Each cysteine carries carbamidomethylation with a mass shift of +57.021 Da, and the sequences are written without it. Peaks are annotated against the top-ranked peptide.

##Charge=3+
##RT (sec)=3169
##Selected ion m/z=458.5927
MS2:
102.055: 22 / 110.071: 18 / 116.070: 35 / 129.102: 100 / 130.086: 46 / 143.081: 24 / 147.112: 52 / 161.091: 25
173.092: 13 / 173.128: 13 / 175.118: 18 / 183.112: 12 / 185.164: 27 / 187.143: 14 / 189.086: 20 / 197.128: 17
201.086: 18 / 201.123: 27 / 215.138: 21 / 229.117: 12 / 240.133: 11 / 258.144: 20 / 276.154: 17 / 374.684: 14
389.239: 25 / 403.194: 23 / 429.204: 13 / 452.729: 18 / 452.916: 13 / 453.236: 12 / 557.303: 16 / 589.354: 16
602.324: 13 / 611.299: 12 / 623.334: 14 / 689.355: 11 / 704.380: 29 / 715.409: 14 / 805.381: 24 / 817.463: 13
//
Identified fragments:
- 147.112: y1 +K
- 276.154: y2 +E
- 389.239: y3 +L
- 589.354: y5 +TV
- 704.380: y6 +D
- 817.463: y7 +L
- 623.334: y11 2+
- 429.204: b4
- 557.303: b5 +K
- 129.102: y1-H2O
- 130.086: y1-NH3
- 258.144: y2-H2O
- 183.112: b2-NH3
- 452.916: prec-NH3 3+
- 102.055: immonium E
Peptide candidates: {"KANDKLDTVLEK": "99%"}
PTMs: none | Theoretical neutral mass: 1372.7562 Da | Error: +0.1 ppm | Taxon: Mus musculus | Residues whose order the peaks leave open: A2-D4, T8-V9

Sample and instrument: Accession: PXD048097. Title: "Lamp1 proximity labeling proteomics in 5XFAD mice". Sampled organism(s): Mus musculus. Proteolysis: trypsin. Fragmentation was carried out by HCD, with Q Exactive as the instrument.